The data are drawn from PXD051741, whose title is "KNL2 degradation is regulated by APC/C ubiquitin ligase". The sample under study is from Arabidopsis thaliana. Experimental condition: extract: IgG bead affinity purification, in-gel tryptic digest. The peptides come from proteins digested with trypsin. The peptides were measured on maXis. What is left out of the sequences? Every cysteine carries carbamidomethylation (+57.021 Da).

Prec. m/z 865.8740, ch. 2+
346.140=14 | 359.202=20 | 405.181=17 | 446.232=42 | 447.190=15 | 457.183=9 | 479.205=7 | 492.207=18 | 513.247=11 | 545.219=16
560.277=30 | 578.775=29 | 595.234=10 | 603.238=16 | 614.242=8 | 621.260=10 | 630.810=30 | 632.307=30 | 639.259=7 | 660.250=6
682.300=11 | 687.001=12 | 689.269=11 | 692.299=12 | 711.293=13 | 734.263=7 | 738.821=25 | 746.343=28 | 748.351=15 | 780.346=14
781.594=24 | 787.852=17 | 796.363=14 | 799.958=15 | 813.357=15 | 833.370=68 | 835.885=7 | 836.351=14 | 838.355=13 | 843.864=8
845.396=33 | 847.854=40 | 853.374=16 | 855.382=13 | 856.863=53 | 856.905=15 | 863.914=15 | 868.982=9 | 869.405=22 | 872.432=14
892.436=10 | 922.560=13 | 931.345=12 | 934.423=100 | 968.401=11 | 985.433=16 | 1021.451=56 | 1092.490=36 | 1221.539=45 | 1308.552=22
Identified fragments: y(3) +PSR 359.20, y(4) +S 446.23, y(5) +N 560.28, y(7) +DA 746.34, y(8) +S 833.37, y(9) +T 934.42, y(10) +S 1021.45, y(11) +A 1092.49, y(12) +E 1221.54, y(13) +S 1308.55, b(6) 639.26, b(4)-H2O 405.18, b(5)-H2O 492.21, precursor-H2O++ 856.86
Best match: FSTSSEASTSDANSPSR
Confidence: almost certain
Formula: C68H107N21O32
Precursor error: -3.3 ppm
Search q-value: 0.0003
Observed mass: 1729.733 Da
Order not shown by the fragments: F1-S4, D11-A12, P15-R17